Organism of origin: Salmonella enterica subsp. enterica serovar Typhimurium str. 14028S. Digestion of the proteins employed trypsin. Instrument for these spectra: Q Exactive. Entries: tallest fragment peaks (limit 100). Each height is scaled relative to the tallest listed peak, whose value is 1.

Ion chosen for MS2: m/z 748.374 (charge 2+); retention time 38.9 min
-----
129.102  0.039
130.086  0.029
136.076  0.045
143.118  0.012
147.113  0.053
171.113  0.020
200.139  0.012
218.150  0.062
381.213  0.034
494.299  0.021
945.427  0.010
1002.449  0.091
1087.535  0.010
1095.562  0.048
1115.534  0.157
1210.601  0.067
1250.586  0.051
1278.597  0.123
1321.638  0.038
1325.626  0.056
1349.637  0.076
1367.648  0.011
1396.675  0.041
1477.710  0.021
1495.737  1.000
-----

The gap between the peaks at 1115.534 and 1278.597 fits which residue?
The separation is 163.063, consistent with tyrosine (Y) at residue mass 163.063.

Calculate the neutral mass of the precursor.
Neutral mass: 1494.733 Da; formula: (m/z − 1.00728) × 2.

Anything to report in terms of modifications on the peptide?
No modification to report.

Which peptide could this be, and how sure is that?
VADDTQRSELYAK, probability 99%

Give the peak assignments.
precursor = 1495.74, b10 = 1115.53, b11 = 1278.60, b9 = 1002.45, b12 = 1349.64, y10 = 1210.60, y2 = 218.15, y11 = 1325.63, y1 = 147.11, imm Y = 136.08, y12 = 1396.68, y1-H2O = 129.10, a12 = 1321.64, y3 = 381.21, y1-NH3 = 130.09, y4 = 494.30, b2 = 171.11, a2 = 143.12, y2-H2O = 200.14, a10 = 1087.54

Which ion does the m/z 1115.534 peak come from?
The ion b10 accounts for m/z 1115.534: the first 10 residues (VADDTQRSEL), charge 1+.

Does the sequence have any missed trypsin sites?
1: after R7.

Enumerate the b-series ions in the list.
b2, b9, b10, b11 and b12.

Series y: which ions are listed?
y1, y2, y3, y4, y10, y11 and y12.